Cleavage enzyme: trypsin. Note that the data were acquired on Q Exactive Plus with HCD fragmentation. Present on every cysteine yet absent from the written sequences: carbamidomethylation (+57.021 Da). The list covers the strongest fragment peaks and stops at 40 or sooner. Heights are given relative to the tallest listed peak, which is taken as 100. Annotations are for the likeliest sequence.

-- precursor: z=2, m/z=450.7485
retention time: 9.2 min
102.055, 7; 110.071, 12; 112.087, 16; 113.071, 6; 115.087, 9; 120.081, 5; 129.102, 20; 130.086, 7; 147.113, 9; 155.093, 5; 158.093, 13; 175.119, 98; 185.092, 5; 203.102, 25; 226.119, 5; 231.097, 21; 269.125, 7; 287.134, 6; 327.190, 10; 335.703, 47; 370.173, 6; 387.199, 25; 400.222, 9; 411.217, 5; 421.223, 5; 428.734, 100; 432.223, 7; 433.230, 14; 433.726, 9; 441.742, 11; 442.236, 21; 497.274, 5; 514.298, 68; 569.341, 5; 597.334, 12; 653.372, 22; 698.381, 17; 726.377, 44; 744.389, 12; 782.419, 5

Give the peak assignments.
mz,ion
175.119,y1 +R
514.298,y4 +PLE
335.703,y5^2 +R
400.222,y6^2 +E
231.097,b2 +TE
387.199,b3 +R
597.334,b5 +PL
726.377,b6 +E
158.093,y1-17
287.134,y2-17
497.274,y4-17
653.372,y5-17
327.190,y5-17^2
782.419,y6-17
370.173,b3-17
203.102,a2
569.341,a5
698.381,a6
441.742,prec-18^2
442.236,prec-17^2
102.055,imm. E
112.087,imm. R-17

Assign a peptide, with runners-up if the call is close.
{"TERPLER": "firm"}

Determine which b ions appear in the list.
b2, b3, b5 and b6.

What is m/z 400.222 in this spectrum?
The peak at m/z 400.222 is assigned to y6^2, which represents the last 6 residues (ERPLER), charge 2+.